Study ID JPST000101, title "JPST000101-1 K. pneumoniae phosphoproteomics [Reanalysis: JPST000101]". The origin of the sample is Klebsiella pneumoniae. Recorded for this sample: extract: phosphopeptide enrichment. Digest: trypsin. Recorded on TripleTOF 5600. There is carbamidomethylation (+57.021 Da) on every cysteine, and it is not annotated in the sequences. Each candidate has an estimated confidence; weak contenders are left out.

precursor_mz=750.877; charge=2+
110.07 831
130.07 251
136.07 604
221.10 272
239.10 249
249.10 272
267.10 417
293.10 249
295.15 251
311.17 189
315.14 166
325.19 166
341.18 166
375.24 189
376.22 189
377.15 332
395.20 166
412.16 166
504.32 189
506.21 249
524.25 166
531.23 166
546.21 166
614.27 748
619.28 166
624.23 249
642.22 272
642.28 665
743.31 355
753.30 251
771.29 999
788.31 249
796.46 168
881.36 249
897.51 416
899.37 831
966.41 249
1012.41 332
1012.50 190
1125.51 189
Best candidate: (pyro)-QTYEHEQLITQK - highly likely
PTMs: cyclisation to pyroglutamate on the N-terminus; Formula: C66H101N17O23; Theoretical neutral mass: 1499.7256 Da; Matched intensity: 37%; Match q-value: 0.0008; Observed mass: 1499.739 Da; Order not shown by the fragments: Q1-E6, T10-K12
What each peak is:
110.07 831 imm H
130.07 251 ?
136.07 604 imm Y
221.10 272 ?
239.10 249 ?
249.10 272 ?
267.10 417 ?
293.10 249 ?
295.15 251 ?
311.17 189 ?
315.14 166 ?
325.19 166 ?
341.18 166 ?
375.24 189 ?
376.22 189 y3
377.15 332 b6-18^2
395.20 166 ?
412.16 166 ?
504.32 189 ?
506.21 249 ?
524.25 166 ?
531.23 166 ?
546.21 166 ?
614.27 748 ?
619.28 166 ?
624.23 249 b5-18
642.22 272 ?
642.28 665 ?
743.31 355 ?
753.30 251 b6-18
771.29 999 b6
788.31 249 ?
796.46 168 ?
881.36 249 b7-18
897.51 416 ?
899.37 831 b7
966.41 249 ?
1012.41 332 ?
1012.50 190 ?
1125.51 189 b9